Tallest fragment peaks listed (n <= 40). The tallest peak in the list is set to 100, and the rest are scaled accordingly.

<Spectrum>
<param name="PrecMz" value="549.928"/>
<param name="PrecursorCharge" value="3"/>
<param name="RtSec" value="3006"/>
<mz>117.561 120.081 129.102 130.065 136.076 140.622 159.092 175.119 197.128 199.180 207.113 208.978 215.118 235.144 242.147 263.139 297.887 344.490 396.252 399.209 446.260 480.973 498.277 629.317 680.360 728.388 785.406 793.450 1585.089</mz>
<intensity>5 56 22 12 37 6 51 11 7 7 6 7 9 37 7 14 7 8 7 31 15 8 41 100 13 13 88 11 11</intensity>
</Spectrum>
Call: QDSFAAGWGVMVSHR
Match probability: 90%
Elemental formula: C72H106N22O21S
Calculated mass: 1646.7624 Da
Intensity explained: 60%
Bonds covered: 6 of 14
Taxon: Saccharomyces cerevisiae
Peak annotations:
629.32 y(5)
785.41 y(7)
120.08 imm(F)
159.09 imm(W)
498.28 y(4)
399.21 y(3)
728.39 y(6)
175.12 y(1)

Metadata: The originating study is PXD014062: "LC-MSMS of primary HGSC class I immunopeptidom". Sample source (organism): Homo sapiens. Conditions of this sample: material: ovarian tumor tissue; clinical group: high-grade serous ovarian carcinoma; extract: MHC class I immunoprecipitated peptides (W6/32). The workflow contained no protease digestion step. Acquired on Q Exactive HF.